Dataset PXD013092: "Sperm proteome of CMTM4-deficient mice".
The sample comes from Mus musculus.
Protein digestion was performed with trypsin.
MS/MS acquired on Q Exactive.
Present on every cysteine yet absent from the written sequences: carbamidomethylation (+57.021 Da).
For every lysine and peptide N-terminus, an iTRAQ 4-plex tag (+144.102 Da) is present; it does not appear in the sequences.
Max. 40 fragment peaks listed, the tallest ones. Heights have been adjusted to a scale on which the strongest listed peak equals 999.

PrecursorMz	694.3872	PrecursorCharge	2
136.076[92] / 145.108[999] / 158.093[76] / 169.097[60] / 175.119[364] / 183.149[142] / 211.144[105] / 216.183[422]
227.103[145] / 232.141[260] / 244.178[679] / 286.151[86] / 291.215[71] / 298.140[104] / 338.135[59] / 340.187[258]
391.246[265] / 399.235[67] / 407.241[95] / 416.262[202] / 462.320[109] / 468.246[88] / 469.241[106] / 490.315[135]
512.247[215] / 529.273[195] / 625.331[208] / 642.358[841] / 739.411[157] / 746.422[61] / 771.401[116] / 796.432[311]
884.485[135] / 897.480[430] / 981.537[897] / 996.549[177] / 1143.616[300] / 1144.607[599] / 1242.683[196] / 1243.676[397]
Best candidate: VYPLEPELQR
Estimated probability: 99%
Lower-ranked matches: n/a
PTMs: only the fixed ones | Monoisotopic mass: 1386.7629 Da | Precursor error: -2.2 ppm | Bonds covered: 7 of 9 | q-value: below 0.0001 | Order not fixed by the main ion series: P6-E7, L8-Q9
Fragment matches: 145.108 [cleaved tag] | 981.537 [y8] | 642.358 [y5] | 244.178 [b1] | 1144.607 [y9] | 216.183 [a1] | 175.119 [y1] | 340.187 [int(PLE)] | 625.331 [y5-NH3] | 416.262 [y3] | 227.103 [int(EP)] | 183.149 [int(PL-CO)] | 884.485 [y7] | 771.401 [y6] | 211.144 [int(PL)] | 407.241 [b2] | 136.076 [Y immonium] | 468.246 [int(PELQ)] | 286.151 [y2-NH3] | 158.093 [y1-NH3] | 399.235 [y3-NH3] | 746.422 [b5]